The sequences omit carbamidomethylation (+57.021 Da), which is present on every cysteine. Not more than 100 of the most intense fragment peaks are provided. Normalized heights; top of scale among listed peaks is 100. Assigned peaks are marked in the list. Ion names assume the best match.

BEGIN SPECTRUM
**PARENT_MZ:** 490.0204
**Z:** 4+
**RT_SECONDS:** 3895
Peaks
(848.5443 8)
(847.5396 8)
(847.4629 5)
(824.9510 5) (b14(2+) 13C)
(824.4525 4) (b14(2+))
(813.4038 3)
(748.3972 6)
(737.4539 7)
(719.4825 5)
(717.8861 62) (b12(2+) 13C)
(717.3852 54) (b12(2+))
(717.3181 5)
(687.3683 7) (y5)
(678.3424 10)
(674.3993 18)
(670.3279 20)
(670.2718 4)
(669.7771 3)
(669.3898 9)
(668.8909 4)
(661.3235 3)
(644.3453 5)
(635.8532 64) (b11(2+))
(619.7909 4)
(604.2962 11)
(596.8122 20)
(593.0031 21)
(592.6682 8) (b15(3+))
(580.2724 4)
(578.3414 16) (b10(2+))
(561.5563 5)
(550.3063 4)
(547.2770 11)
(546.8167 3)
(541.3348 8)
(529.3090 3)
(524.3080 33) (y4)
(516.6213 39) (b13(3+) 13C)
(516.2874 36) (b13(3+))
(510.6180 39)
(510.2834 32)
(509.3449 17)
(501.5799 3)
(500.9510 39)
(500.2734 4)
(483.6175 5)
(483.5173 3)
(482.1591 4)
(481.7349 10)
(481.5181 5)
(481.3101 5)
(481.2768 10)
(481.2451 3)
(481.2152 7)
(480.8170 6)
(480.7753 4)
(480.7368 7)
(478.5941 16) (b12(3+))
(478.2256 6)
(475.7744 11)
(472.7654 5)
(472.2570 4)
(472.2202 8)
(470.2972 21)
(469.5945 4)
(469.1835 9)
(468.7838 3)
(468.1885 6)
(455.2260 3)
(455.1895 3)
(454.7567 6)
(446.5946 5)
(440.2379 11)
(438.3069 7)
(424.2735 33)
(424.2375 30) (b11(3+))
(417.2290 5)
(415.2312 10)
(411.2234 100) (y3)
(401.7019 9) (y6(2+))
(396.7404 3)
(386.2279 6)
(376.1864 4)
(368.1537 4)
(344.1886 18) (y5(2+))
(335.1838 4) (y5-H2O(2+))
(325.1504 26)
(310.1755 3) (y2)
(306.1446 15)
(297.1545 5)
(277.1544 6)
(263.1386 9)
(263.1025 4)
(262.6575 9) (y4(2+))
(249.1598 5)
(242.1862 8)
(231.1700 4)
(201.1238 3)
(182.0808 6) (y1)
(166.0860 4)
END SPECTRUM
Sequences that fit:
* RLTLDEKVTVDYITKY: 90%
Formula: C89H145N21O28 | Calculated mass: 1956.0568 Da | Error: -2.2 ppm | Intensity explained: 43% | Species: Chlamydomonas reinhardtii | Measured neutral mass: 1956.052 Da

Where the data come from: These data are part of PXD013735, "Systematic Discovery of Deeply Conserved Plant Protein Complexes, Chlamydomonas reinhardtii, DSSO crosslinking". The sample was taken from Chlamydomonas reinhardtii. Co-fractionation and crosslinking mass spectrometry to discover conserved protein complexes in Chlamydomonas reinhardtii. A native cell extract was separated by size exclusion chromatography. Each fraction was crosslinked with DSSO and digested with trypsin or chymotrypsin, and each digest was run twice. Recorded for this sample: run type: fraction series; strain: UTEX 90; material: whole-cell native extract; treatment: DSSO crosslinking (0.5 mM, 1 hour); extract: size exclusion chromatography fraction of native extract; fraction: SEC fraction 16. Digest: chymotrypsin. Spectra were acquired by CID fragmentation; the instrument was Orbitrap Fusion Lumos.